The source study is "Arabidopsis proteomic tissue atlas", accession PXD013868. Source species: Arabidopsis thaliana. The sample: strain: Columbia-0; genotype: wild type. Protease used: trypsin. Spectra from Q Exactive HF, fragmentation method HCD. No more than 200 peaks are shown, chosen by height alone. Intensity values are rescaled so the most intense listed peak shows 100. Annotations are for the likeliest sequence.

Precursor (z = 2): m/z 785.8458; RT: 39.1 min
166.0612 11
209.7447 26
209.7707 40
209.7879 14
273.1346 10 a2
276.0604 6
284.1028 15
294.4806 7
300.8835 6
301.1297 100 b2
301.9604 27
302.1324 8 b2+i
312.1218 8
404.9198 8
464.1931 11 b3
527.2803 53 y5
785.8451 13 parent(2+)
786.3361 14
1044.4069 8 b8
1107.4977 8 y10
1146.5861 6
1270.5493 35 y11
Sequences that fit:
  YHYDSSYQPGPEK - 0.90
Modified residues: none
Formula: C71H95N17O24
Theoretical neutral mass: 1569.6736 Da
Error: +2.2 ppm
Explained intensity: 56%
Cleavages seen: 3 of 12